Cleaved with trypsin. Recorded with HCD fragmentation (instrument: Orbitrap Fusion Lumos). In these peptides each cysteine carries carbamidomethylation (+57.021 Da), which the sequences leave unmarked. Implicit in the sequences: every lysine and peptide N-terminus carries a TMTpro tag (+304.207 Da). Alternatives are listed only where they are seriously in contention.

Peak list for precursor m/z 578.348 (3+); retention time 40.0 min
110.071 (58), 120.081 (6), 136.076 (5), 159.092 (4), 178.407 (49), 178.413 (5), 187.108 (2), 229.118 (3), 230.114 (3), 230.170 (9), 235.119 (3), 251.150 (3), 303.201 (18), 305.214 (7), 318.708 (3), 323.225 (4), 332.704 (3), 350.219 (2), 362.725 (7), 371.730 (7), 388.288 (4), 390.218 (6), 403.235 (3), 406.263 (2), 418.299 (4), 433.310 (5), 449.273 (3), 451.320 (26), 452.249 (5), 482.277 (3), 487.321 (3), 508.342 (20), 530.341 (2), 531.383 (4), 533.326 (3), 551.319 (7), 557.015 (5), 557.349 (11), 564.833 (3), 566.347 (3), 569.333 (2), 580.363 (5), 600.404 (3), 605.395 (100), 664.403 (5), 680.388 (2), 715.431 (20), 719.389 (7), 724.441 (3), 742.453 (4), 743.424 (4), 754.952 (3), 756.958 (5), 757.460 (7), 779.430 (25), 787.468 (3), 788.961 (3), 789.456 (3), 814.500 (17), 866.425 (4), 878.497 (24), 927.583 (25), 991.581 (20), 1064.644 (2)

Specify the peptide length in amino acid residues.
Its length is 10 residues.

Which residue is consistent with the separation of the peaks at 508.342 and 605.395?
The match is proline (P): gap 97.053, residue mass 97.053.

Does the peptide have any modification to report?
Yes. What should be reported: oxidation on M1.

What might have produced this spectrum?
M(+15.99)VIDVLHPGK (99%)

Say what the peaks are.
H immonium = 110.071, ID internal = 229.118, HP internal = 235.119, LH internal = 251.150, y3^2 = 303.201, whole tag = 305.214, VLH internal = 350.219, y4^2 = 371.730, y1-H2O = 433.310, y1 = 451.320, b1 = 452.249, b2-CH4SO = 487.321, y2 = 508.342, b2 = 551.319, precursor-CH4SO^3 = 557.015, b3-CH4SO = 600.404, y3 = 605.395, b3 = 664.403, b4-CH4SO = 715.431, y4-H2O = 724.441, y4 = 742.453, b4 = 779.430, b5-CH4SO = 814.500, b5 = 878.497, b6-CH4SO = 927.583, b6 = 991.581, b7-CH4SO = 1064.644

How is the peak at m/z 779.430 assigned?
At m/z 779.430 the ion is b4, which denotes the first 4 residues (MVID), charge 1+.

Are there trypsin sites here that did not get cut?
No site was missed.

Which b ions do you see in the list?
b1, b2, b3, b4, b5 and b6.

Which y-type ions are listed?
y1, y2, y3 and y4.